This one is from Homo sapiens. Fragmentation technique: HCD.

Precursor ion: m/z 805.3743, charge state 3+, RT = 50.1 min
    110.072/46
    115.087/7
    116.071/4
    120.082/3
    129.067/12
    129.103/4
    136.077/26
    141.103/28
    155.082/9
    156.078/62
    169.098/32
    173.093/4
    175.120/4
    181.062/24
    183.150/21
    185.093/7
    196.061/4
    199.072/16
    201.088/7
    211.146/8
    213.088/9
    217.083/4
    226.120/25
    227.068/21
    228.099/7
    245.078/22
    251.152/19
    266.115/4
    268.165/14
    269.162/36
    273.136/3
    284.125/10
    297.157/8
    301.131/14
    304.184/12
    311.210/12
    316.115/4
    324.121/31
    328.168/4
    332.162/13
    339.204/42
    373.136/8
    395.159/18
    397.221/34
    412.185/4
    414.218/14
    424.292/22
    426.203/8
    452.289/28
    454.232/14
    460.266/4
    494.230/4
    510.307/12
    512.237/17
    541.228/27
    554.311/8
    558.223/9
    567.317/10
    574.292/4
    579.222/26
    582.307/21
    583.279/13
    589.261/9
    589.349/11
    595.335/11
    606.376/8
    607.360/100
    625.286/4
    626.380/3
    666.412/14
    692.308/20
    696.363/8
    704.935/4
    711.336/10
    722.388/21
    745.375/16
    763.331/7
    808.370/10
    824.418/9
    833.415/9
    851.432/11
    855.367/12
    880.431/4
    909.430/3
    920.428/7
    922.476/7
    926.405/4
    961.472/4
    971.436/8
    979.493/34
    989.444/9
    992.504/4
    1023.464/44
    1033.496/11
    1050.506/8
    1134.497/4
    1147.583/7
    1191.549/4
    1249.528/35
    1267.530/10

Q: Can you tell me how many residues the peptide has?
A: It has 22 residues.

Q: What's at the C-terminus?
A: The residue is histidine (H).

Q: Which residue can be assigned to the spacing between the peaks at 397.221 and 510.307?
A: The peaks are 113.086 apart, matching leucine or isoleucine (L/I) with residue mass 113.084.

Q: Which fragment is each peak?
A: 607.360 y6, 156.078 y1, 110.072 imm H, 339.204 int PLGA, 269.162 y2, 1249.528 b10-H2O, 979.493 y10, 397.221 y4, 169.098 int PA, 324.121 b3-H2O, 452.289 int PLGAI, 141.103 int PA-CO, 541.228 int PAGAED, 136.077 imm Y, 579.222 int HYYD, 226.120 int PAG, 245.078 b2, 722.388 y7, 582.307 int PAYLH, 183.150 int PL-CO, 227.068 b2-H2O, 251.152 y2-H2O, 395.159 b4-H2O, 745.375 int PAYLHY, 301.131 int HY, 268.165 int PLG, 414.218 int YLH, 332.162 int PAY, 304.184 y6++, 129.067 int AG, 510.307 y5, 851.432 y8, 284.125 int DPA, 808.370 b7-H2O, 1267.530 b10, 833.415 y8-H2O, 213.088 int DP, 558.223 b5-H2O, 989.444 b8, 211.146 int PL, 426.203 int PAGAE, 297.157 int PAGA, 971.436 b8-H2O, 373.136 int GAED, 1147.583 y12, 201.088 int AE, 922.476 y9, 185.093 int DP-CO, 173.093 int AE-CO, 574.292 y12++, 1134.497 b9-H2O, 316.115 int AED, 217.083 a2, 961.472 y10-H2O, 273.136 int HY-CO

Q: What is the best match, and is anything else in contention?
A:
1. EDPAYLHYYDPAGAEDPLGAIH	very high, 99%

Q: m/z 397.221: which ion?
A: You are looking at y4 at m/z 397.221, which corresponds to the last 4 residues (GAIH), charge 1+.

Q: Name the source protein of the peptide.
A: Pleckstrin (PLEK, P08567), residues 270 to 291.

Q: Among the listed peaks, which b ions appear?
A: b2, b8 and b10.

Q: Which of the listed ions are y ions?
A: y1, y2, y4, y5, y6, y7, y8, y9, y10 and y12.